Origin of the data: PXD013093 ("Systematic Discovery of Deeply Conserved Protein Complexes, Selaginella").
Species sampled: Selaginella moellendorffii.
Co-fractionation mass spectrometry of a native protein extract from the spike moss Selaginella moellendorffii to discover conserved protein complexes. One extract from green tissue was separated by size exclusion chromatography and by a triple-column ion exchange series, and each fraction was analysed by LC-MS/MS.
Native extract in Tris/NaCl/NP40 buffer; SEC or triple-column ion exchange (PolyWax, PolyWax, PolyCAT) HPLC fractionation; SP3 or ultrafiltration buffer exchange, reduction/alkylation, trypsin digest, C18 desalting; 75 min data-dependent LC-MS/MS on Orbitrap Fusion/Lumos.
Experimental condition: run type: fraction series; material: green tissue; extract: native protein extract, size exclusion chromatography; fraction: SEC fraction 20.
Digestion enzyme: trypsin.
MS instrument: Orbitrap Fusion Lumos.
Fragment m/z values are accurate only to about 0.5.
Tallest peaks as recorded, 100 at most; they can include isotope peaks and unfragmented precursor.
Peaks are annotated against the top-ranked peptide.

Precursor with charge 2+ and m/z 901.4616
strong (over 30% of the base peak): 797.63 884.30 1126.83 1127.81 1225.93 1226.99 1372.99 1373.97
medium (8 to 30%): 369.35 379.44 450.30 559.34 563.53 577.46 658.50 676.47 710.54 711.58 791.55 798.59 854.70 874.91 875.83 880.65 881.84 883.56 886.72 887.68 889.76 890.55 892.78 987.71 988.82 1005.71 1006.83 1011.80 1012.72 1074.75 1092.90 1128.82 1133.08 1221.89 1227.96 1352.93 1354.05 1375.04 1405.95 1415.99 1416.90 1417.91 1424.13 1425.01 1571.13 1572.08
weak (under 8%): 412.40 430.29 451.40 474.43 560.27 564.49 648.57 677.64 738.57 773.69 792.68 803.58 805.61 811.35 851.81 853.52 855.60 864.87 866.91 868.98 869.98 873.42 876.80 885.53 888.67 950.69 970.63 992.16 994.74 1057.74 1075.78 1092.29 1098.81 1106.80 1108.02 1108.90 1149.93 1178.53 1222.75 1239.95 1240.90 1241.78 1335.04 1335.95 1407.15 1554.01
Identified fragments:
- 379.44: y3
- 412.40: b5-H2O
- 430.29: b5
- 563.53: y5
- 564.49: y5 isotope
- 577.46: b6
- 648.57: a7
- 658.50: b7-H2O
- 676.47: b7
- 677.64: b7 isotope
- 710.54: y6
- 711.58: y6 isotope
- 791.55: b8
- 792.68: b8 isotope
- 797.63: y7
- 798.59: y7 isotope
- 880.65: y8-H2O
- 886.72: b9-H2O
- 887.68: b9-H2O isotope
- 892.78: prec-H2O 2+
- 987.71: b10-H2O
- 988.82: b10-H2O isotope
- 994.74: y9-NH3
- 1005.71: b10
- 1006.83: b10 isotope
- 1011.80: y9
- 1012.72: y9 isotope
- 1074.75: b11-H2O
- 1126.83: y10
- 1127.81: y10 isotope
- 1225.93: y11
- 1226.99: y11 isotope
- 1352.93: b13
- 1354.05: b13 isotope
- 1372.99: y12
- 1373.97: y12 isotope
- 1405.95: b14-H2O
- 1407.15: b14-H2O isotope
Suggested sequence: SDGGLFVDLTSFLAFGR
P(correct): 0.99
Mods: none; Theoretical neutral mass: 1800.9046 Da; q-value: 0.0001; Precursor neutral mass: 1800.909 Da; Order not fixed by the main ion series: S1-L5, L9-T10, F15-R17